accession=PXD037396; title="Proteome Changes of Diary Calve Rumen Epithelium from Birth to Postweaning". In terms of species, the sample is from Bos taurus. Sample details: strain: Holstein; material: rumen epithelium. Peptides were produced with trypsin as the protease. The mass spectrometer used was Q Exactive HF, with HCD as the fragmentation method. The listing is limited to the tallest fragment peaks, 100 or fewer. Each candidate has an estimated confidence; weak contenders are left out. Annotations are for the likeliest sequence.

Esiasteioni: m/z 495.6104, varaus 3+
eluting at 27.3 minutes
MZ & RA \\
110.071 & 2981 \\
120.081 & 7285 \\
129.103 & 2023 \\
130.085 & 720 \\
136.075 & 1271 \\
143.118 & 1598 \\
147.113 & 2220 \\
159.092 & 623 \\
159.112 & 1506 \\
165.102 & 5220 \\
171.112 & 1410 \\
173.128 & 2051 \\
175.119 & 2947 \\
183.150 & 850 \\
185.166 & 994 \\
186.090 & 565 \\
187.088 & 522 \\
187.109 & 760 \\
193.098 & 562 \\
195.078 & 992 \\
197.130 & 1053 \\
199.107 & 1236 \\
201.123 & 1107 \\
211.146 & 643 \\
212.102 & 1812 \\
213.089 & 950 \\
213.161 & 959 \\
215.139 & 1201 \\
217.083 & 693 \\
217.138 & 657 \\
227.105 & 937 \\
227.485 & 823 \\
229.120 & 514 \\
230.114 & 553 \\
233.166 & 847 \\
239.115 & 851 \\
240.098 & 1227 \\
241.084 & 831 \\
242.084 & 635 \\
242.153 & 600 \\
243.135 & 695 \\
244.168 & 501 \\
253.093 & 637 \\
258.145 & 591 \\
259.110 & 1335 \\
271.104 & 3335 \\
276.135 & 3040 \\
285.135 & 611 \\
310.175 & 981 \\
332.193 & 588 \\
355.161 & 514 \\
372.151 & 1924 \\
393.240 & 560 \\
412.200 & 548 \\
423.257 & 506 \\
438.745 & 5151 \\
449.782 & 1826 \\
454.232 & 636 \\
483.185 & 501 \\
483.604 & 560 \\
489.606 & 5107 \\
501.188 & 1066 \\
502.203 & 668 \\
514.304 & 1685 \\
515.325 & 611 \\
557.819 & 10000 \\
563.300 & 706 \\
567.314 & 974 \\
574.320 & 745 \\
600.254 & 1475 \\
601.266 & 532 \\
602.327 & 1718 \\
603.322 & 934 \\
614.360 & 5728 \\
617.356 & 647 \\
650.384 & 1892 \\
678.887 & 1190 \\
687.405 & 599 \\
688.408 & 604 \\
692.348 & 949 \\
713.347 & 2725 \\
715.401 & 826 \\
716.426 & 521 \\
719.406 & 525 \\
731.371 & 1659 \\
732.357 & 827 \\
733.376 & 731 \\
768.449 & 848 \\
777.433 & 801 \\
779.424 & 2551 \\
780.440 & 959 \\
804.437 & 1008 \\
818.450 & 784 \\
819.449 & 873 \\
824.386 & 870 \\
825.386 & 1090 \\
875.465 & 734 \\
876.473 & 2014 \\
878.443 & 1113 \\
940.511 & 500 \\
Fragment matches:
y1	175.119
a2	230.114
b2-H2O	240.098
b2-NH3	241.084
y6²⁺	393.240
y7²⁺	449.782
prec-H2O³⁺	489.606
y8²⁺	514.304
y4	515.325
y9²⁺	557.819
y10²⁺	614.360
y11²⁺	678.887
y6-NH3	768.449
Peptide call: QEISEINRVIQR
Assignment confidence: confident
Alternative assignments: none
Mods: none
Elemental formula: C62H109N21O21
Error: -0.9 ppm
Explained intensity: 24%
Stretches of unproven order: N7-R8, V9-Q11